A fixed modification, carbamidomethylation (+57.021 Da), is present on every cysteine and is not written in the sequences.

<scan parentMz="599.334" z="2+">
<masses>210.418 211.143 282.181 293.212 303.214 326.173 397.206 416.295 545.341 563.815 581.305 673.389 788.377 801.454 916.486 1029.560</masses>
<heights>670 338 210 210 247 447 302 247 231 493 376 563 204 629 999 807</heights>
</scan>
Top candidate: APLDQQEIRK, probability 0.99
Modified residues: none | Intensity explained: 79% | Bonds covered: 8 of 9 | Precursor neutral mass: 1196.653 Da
Assigned peaks: y7 = 916.49; y8 = 1029.56; y6 = 801.45; y5 = 673.39; y9 2+ = 563.82; int PLD = 326.17; int PL = 211.14; b4 = 397.21; y2 = 303.21; y3 = 416.30; y4 = 545.34; b3 = 282.18

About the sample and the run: The study covers Synechococcus sp. and Picosynechococcus sp. PCC 7002. The sample: strain: PCC 7002; material: cells; medium: A+ medium, 37 °C, continuous light; treatment: biotin-phenol 2.5 mM 30 min then H2O2 10 mM 1 min (APEX2 labelling); extract: streptavidin enrichment of biotinylated proteins, on-bead trypsin digest. Cleavage enzyme: trypsin. Source instrument: Q Exactive HF-X. Charge deconvolution was applied to those fragments whose charge was readable.